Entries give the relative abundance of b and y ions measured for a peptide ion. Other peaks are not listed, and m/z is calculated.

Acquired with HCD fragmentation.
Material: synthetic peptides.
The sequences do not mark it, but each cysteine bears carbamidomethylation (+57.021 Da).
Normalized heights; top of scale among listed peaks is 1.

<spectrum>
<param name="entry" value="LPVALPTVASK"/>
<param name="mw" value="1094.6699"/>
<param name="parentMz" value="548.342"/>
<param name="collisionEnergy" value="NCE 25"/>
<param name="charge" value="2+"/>
<masses>147.1128 211.1441 234.1448 305.1819 310.2125 381.2496 491.8002 494.3337 602.3508 715.4349 786.4720 885.5404 982.5931</masses>
<heights>0.07 0.25 0.02 0.03 0.10 0.13 1.00 0.11 0.30 0.17 0.26 0.26 0.04</heights>
<ion>"y1" "b2" "y2" "y3" "b3" "b4" "y10(2+)" "b5" "y6" "y7" "y8" "y9" "y10"</ion>
</spectrum>

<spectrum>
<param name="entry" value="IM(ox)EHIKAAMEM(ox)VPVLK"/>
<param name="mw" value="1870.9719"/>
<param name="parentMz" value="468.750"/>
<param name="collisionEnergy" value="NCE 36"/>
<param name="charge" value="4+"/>
<masses>147.1128 228.6627 260.1969 261.1267 359.2653 390.1693 455.7444 456.3181 521.2646 527.2283 555.3865 585.7859 640.3123 659.3036 768.4073 839.4444 910.4815</masses>
<heights>0.57 0.21 0.81 0.14 0.16 0.04 0.11 1.00 0.10 0.21 0.19 0.09 0.14 0.03 0.03 0.03 0.05</heights>
<ion>"y1" "y4(2+)" "y2" "b2" "y3" "b3" "b8(2+)" "y4" "b9(2+)" "b4" "y5" "b10(2+)" "b5" "b11(2+)" "b6" "b7" "b8"</ion>
</spectrum>

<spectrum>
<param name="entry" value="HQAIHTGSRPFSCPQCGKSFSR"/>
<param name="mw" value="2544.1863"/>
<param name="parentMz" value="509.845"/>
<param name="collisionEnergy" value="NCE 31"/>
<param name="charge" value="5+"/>
<masses>175.1190 262.1510 266.1248 294.1561 337.1619 341.1876 344.6799 409.2194 421.2029 450.2459 485.2322 493.9019 496.2514 526.2527 533.7585 568.9390 613.7739 619.9543 624.3464 653.6368 660.3338 681.3679 699.3231 740.3491 841.3985</masses>
<heights>0.07 0.04 0.14 0.37 0.18 0.04 0.12 0.15 0.14 0.54 0.08 0.33 0.76 0.13 0.32 0.06 0.06 0.41 0.12 1.00 0.06 0.23 0.06 0.23 0.20</heights>
<ion>"y1" "y2" "b2" "b5(2+)" "b3" "y6(2+)" "b6(2+)" "y3" "y7(2+)" "b4" "y8(2+)" "b13(3+)" "y4" "b14(3+)" "y9(2+)" "b15(3+)" "y10(2+)" "y16(3+)" "y5" "y17(3+)" "b12(2+)" "y6" "y18(3+)" "b13(2+)" "y7"</ion>
</spectrum>

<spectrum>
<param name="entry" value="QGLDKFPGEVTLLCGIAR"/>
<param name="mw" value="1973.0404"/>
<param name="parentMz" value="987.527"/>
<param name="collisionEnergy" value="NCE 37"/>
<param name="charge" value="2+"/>
<masses>175.1190 186.0873 299.1714 414.1983 416.2616 576.2922 643.3430 643.3503 689.3617 689.3763 802.4604 903.5081 1002.5765 1131.6190 1188.6405 1285.6787 1285.6932 1432.7617 1560.8567</masses>
<heights>0.12 0.08 0.07 0.03 0.03 0.05 0.04 0.04 0.06 0.06 0.04 0.08 0.10 0.02 0.12 1.00 1.00 0.20 0.04</heights>
<ion>"y1" "b2" "b3" "b4" "y4" "y5" "b12(2+)" "y12(2+)" "b6" "y6" "y7" "y8" "y9" "y10" "y11" "b12" "y12" "y13" "y14"</ion>
</spectrum>

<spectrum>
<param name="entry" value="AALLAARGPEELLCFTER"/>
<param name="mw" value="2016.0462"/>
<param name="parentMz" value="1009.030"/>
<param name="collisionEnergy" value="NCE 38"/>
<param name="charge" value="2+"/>
<masses>143.0815 175.1190 256.1656 304.1616 369.2496 405.2092 440.2867 540.2958 552.2776 667.4250 712.3083 825.3923 938.4764 950.5418 1067.5190 1079.5844 1192.6685 1293.6144 1305.7526 1350.6359 1465.7832 1612.8516 1842.9419</masses>
<heights>0.14 1.00 0.90 0.10 0.31 0.10 0.20 0.14 0.11 0.28 0.19 0.09 0.25 0.25 0.14 0.53 0.26 0.23 0.31 0.87 0.09 0.11 0.10</heights>
<ion>"b2" "y1" "b3" "y2" "b4" "y3" "b5" "b11(2+)" "y4" "b7" "y5" "y6" "y7" "b10" "y8" "b11" "b12" "y10" "b13" "y11" "b14" "b15" "b17"</ion>
</spectrum>

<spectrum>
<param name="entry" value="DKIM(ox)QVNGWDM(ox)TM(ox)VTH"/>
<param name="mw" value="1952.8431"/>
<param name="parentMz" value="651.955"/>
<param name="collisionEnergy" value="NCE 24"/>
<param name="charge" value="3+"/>
<masses>156.0768 244.1292 257.1244 302.6416 316.6573 356.1928 357.2133 376.1593 423.2129 433.6728 451.7237 503.2282 504.2487 526.7124 544.7633 555.2231 602.2768 604.2759 612.2446 632.3073 725.8081 731.3756 751.3113 799.3258 845.4186 866.3383 902.4400 1052.4176 1088.5193 1109.4391 1203.5463 1223.4819</masses>
<heights>0.44 0.11 0.16 0.06 0.06 0.17 0.13 0.19 0.06 0.32 0.14 0.24 0.29 0.26 0.09 0.21 0.18 0.45 0.22 0.33 0.05 0.45 0.38 0.06 0.27 1.00 0.46 0.08 0.08 0.11 0.06 0.06</heights>
<ion>"y1" "b2" "y2" "y5(2+)" "b5(2+)" "y3" "b3" "y6(2+)" "b7(2+)" "y7(2+)" "b8(2+)" "y4" "b4" "y8(2+)" "b9(2+)" "y9(2+)" "b10(2+)" "y5" "y10(2+)" "b5" "y12(2+)" "b6" "y6" "y13(2+)" "b7" "y7" "b8" "y8" "b9" "y9" "b10" "y10"</ion>
</spectrum>

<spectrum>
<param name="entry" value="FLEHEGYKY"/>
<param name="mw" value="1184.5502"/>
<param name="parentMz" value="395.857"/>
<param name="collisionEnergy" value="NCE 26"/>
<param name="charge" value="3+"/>
<masses>182.0812 261.1598 264.1343 310.1761 328.6556 398.6848 463.2061 473.2395 519.7482 527.2612 530.2609 659.3035 713.3253 796.3624 876.3887 925.4050</masses>
<heights>0.22 0.07 0.04 0.10 0.01 0.34 0.45 0.01 1.00 0.03 0.12 0.14 0.01 0.13 0.02 0.04</heights>
<ion>"y1" "b2" "b4(2+)" "y2" "b5(2+)" "y6(2+)" "y7(2+)" "y3" "y8(2+)" "b4" "y4" "y5" "b6" "y6" "b7" "y7"</ion>
</spectrum>

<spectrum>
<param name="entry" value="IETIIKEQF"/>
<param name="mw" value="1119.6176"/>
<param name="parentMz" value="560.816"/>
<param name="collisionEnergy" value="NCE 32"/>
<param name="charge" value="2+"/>
<masses>166.0863 243.1339 294.1448 344.1816 423.1874 457.2657 551.2824 570.3497 664.3665 777.4505 827.4873 878.4982 955.5459 1007.5408</masses>
<heights>0.25 1.00 0.08 0.39 0.06 0.08 0.70 0.02 0.71 0.17 0.03 0.55 0.03 0.13</heights>
<ion>"y1" "b2" "y2" "b3" "y3" "b4" "y4" "b5" "y5" "y6" "b7" "y7" "b8" "y8"</ion>
</spectrum>

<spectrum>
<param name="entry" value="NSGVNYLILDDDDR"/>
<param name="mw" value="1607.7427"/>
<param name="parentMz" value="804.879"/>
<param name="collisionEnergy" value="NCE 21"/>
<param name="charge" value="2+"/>
<masses>175.1190 202.0822 259.1037 290.1459 358.1721 405.1729 472.2150 520.1998 626.2962 635.2267 675.8304 704.3412 747.8572 748.3108 861.3948 974.4789 1089.5575 1137.5422 1204.5845 1251.5852 1319.6113 1350.6536 1407.6750 1434.6383</masses>
<heights>0.04 0.22 0.31 0.08 0.38 0.04 0.14 0.13 0.03 0.42 0.01 0.06 0.10 1.00 0.77 0.59 0.03 0.24 0.01 0.59 0.02 0.05 0.10 0.01</heights>
<ion>"y1" "b2" "b3" "y2" "b4" "y3" "b5" "y4" "y10(2+)" "y5" "y11(2+)" "y12(2+)" "y13(2+)" "y6" "y7" "y8" "b10" "y9" "b11" "y10" "b12" "y11" "y12" "b13"</ion>
</spectrum>

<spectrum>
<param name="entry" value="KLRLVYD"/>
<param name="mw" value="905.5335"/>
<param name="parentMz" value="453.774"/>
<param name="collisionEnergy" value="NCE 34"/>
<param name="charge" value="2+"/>
<masses>134.0448 256.1894 297.1081 305.7236 387.2552 396.1765 398.2874 509.2606 511.3715 610.4399 665.3617 773.5032 778.4457</masses>
<heights>0.69 0.07 1.00 0.52 0.32 0.01 0.10 0.01 0.12 0.53 0.19 0.10 0.49</heights>
<ion>"y1" "b4(2+)" "y2" "b5(2+)" "b6(2+)" "y3" "b3" "y4" "b4" "b5" "y5" "b6" "y6"</ion>
</spectrum>

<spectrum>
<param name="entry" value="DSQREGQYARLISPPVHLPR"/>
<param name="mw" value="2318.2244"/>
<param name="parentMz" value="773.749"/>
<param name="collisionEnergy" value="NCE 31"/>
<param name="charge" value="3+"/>
<masses>175.1190 272.1717 359.7216 385.2558 408.2480 451.7640 482.7096 487.2259 522.3147 596.2787 616.2686 678.4172 709.3628 718.4359 752.8788 759.9488 801.3486 815.4886 852.4888 899.4658 902.5207 917.0101 967.9952 1015.6047 1024.5372 1035.4490 1128.6888</masses>
<heights>0.75 0.91 0.08 0.17 0.71 0.22 0.12 0.23 0.15 0.94 0.19 0.20 0.18 0.40 0.49 0.15 0.27 1.00 0.72 0.90 0.77 0.61 0.66 0.25 0.54 0.14 0.43</heights>
<ion>"y1" "y2" "y6(2+)" "y3" "y7(2+)" "y8(2+)" "b8(2+)" "b4" "y4" "b10(2+)" "b5" "y12(2+)" "b12(2+)" "y6" "b13(2+)" "y13(2+)" "b7" "y7" "y15(2+)" "b16(2+)" "y8" "y16(2+)" "b17(2+)" "y9" "b18(2+)" "b9" "y10"</ion>
</spectrum>